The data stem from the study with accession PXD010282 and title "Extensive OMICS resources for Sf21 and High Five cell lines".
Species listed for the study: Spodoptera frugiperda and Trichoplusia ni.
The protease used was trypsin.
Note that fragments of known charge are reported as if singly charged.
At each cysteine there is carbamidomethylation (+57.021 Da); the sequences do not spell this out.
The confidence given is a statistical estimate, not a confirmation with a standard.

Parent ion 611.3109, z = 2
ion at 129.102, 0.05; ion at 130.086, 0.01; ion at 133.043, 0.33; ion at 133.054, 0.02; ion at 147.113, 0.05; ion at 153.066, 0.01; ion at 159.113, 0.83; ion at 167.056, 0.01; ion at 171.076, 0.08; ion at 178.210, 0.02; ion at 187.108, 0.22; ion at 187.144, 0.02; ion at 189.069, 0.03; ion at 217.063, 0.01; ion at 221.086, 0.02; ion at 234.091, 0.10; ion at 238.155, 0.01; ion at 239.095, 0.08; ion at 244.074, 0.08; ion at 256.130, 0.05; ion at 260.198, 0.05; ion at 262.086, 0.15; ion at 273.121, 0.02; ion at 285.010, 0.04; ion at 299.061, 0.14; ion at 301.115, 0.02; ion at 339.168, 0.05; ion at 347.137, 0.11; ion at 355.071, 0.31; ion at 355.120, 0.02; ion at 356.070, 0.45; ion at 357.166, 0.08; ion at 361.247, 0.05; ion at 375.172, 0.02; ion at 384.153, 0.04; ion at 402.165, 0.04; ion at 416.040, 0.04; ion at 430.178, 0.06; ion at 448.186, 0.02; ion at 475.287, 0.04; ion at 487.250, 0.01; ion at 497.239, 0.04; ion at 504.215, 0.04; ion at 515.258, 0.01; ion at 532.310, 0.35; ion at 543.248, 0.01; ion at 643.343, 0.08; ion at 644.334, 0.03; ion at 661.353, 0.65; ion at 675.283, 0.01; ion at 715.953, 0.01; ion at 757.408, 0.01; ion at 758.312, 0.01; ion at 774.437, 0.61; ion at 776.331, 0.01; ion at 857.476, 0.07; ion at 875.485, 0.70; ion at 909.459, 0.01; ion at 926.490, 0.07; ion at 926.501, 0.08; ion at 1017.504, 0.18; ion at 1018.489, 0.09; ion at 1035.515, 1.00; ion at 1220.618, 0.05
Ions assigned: 147.113 (y1 +K); 260.198 (y2 +L); 361.247 (y3 +T); 475.287 (y4 +N); 532.310 (y5 +G); 661.353 (y6 +E); 774.437 (y7 +I); 875.485 (y8 +T); 1035.515 (y9 +C); 187.108 (b2 +SV); 347.137 (b3 +C); 448.186 (b4 +T); 129.102 (y1-H2O); 130.086 (y1-NH3); 643.343 (y6-H2O); 757.408 (y7-NH3); 857.476 (y8-H2O); 1017.504 (y9-H2O); 1018.489 (y9-NH3); 430.178 (b4-H2O); 159.113 (a2); 234.091 (CT-CO internal); 244.074 (CT-H2O internal); 262.086 (CT internal); 273.121 (GNT internal); 301.115 (EGN internal); 375.172 (CTI internal); 402.165 (EGNT internal); 504.215 (CTIE internal); 133.043 (C(cam) immonium)
Top hit: SVCTIEGNTLK, probability 99%
Elemental formula: C50H88N14O19S | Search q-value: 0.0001 | Protein's organism: Trichoplusia ni | Order taken from the database: S1-V2